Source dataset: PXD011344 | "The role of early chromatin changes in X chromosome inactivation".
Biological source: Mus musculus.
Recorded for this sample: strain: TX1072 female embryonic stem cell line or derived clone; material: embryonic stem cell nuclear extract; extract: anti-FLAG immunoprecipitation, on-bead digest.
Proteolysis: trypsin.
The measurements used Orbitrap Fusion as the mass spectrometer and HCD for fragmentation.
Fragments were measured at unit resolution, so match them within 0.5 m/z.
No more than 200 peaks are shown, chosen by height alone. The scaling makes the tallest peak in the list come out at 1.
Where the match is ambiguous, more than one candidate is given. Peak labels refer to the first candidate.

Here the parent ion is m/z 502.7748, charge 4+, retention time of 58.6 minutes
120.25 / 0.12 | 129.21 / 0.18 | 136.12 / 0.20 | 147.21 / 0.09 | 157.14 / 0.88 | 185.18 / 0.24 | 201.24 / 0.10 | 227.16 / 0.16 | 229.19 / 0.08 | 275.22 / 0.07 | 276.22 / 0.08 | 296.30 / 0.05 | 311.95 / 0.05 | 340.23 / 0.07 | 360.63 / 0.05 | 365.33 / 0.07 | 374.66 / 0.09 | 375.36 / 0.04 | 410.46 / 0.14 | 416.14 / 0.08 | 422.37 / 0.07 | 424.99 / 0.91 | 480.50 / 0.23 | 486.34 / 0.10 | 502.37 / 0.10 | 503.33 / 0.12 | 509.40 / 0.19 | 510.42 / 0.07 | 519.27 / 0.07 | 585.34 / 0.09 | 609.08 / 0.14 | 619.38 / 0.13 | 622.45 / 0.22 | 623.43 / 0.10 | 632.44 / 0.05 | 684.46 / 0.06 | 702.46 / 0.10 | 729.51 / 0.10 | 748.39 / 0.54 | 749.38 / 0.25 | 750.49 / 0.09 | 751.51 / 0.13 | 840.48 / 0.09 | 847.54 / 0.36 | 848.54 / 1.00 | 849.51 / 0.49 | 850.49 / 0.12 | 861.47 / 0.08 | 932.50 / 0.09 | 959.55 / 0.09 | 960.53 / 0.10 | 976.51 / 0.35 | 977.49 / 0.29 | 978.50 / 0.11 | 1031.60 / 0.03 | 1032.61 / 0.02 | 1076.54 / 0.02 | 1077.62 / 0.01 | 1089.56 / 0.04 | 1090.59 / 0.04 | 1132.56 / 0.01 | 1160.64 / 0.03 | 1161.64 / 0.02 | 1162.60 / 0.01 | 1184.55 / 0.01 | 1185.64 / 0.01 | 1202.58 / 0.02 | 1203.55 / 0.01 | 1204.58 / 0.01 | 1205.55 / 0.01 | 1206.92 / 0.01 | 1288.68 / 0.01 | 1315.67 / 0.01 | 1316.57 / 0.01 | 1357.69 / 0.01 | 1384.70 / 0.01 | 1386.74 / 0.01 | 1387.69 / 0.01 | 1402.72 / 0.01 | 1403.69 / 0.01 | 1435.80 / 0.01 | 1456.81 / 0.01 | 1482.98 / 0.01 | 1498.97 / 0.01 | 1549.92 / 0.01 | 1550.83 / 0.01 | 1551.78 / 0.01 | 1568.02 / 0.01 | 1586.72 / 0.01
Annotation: 147.21 y1, 275.22 y2, 422.37 y3, 509.40 y4, 622.45 y5, 311.95 y5²⁺, 751.51 y6, 848.54 y7, 424.99 y7²⁺, 1076.54 y9, 609.08 y15³⁺, 185.18 b2, 619.38 b5, 932.50 b8, 1031.60 b9, 1160.64 b10, 1386.74 b12, 959.55 y8-H2O, 480.50 y8-H2O²⁺, 157.14 a2, 129.21 y1-H2O or y2-H2O²⁺, 120.25 imm(F), 136.12 imm(Y), 510.42 y4 iso1, 623.43 y5 iso1, 849.51 y7 iso1, 1032.61 b9 iso1, 1077.62 y9 iso1, 1161.64 b10 iso1, 1387.69 b12 iso1
Sequence: ALYDRLAEVEPELSFKK
Confidence in the match: 99%
PTMs: none
Chemical formula: C92H146N22O28
Calculated mass: 2007.0677 Da
Precursor mass error: +1.2 ppm
Explained intensity: 57%
Protein: Disks large homolog 5 (Dlg5, E9Q9R9)
Protein positions: 1603-1619
Protein's organism: Mus musculus
Measured neutral mass: 2007.070 Da
Order not shown by the fragments: A1-L2, Y3-R5, L6-E8